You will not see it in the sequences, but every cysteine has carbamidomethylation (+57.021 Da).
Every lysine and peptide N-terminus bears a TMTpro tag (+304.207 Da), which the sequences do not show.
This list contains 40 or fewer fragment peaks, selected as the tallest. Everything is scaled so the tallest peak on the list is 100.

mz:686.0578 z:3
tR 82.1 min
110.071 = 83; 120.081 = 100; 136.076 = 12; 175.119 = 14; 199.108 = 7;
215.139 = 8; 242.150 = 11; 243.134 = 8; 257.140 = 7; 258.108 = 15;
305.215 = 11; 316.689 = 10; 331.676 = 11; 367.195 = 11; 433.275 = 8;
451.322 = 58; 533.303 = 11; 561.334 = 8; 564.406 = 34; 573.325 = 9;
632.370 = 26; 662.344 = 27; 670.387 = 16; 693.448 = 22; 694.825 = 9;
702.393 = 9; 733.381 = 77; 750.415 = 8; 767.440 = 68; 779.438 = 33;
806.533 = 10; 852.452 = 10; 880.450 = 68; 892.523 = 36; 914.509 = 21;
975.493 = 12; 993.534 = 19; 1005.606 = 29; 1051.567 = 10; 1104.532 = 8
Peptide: QQAFLLHFPPTLPSR
Estimated probability: 0.99
Other contenders: -
Modifications: only the fixed ones | Molecular formula: C91[13C]7H151N23[15N]2O23 | Calculated mass: 2055.1590 Da | Precursor mass error: -3.6 ppm | Share of listed intensity explained: 51% | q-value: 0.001 | Protein match: Chromosome transmission fidelity protein 18 homolog (CHTF18, Q8WVB6) | Measured neutral mass: 2055.152 Da | Order not shown by the fragments: P10-S14
Fragment matches: 110.071 imm. H, 120.081 imm. F, 175.119 y1, 199.108 internal PT, 215.139 internal TL, 305.215 tag ion, 433.275 b1, 561.334 b2, 632.370 b3, 670.387 y6, 750.415 y7-NH3, 767.440 y7, 779.438 b4, 892.523 b5, 914.509 y8, 1005.606 b6, 1051.567 y9
Probable co-eluting peptide: NNEAFLQELELK/3 at m/z 686.06, with 451.322 y1, 533.303 b2, 564.406 y2, 662.344 b3, 693.448 y3, 733.381 b4, 806.533 y4, 880.450 b5, 993.534 b6

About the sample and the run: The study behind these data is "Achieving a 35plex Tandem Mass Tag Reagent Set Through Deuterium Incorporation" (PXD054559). Species: Homo sapiens. Sample conditions: material: cells. The sample was digested using trypsin. Fragmentation technique: HCD.